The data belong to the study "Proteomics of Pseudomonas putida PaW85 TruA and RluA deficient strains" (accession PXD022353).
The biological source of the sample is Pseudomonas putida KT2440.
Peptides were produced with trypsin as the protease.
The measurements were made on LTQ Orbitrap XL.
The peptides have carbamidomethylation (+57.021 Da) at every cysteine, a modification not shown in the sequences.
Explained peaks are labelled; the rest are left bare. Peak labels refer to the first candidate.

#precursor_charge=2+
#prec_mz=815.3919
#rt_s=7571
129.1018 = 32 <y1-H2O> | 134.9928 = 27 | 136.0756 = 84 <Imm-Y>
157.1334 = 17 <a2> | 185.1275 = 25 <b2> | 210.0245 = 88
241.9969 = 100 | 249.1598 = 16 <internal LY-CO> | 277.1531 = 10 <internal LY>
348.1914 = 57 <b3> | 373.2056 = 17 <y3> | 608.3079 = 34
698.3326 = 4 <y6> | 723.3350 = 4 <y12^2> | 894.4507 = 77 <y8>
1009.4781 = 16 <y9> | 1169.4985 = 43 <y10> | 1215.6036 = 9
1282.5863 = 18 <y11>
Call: ALYLCDPVMGHPEK [confident]
Modifications: only the fixed ones | Chemical formula: C72H112N18O21S2 | Monoisotopic mass: 1628.7691 Da | Precursor mass error: +0.1 ppm | Intensity explained: 62% | Backbone bonds with an ion: 7 of 13 | Protein: Pyridoxal kinase PdxY (pdxY, Q88C26) | Residues whose order the peaks leave open: A1-L2, P7-V8, M9-H11, P12-K14